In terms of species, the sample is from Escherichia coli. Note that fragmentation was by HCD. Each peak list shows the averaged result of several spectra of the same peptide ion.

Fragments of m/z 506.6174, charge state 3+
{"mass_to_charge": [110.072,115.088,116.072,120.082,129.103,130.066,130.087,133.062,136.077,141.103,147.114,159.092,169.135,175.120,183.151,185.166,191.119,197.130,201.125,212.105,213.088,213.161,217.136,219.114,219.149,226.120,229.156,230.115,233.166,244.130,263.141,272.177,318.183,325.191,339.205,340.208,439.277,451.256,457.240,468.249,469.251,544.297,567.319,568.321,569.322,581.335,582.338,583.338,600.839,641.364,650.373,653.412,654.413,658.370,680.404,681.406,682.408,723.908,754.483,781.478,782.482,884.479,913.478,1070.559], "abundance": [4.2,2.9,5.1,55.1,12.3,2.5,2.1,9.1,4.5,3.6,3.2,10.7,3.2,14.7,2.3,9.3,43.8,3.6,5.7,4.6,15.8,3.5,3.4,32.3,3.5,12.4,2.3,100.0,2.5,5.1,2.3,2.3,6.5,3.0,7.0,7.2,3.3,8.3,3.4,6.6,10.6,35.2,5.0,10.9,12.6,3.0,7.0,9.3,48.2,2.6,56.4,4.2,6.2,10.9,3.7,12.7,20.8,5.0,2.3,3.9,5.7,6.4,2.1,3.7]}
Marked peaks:
* 175.120 = y1 +R
* 658.370 = y5
* 451.256 = y7++ +SR
* 544.297 = y8++ +W
* 600.839 = y9++ +L
* 650.373 = y10++ +V
* 723.908 = y11++ +F
* 219.114 = b2 +AF
* 318.183 = b3 +V
* 884.479 = y7-NH3
* 1070.559 = y8-NH3
* 191.119 = a2
* 185.166 = internal-VL-CO
* 201.125 = internal-SL
* 213.161 = internal-VL
* 120.082 = Imm-F
* 159.092 = Imm-W
Peptide matches:
#1 AFVLWSRPSLWR: secure
Mods: none
Protein: Glycogen synthase (glgA, P0A6U8)
Species: Escherichia coli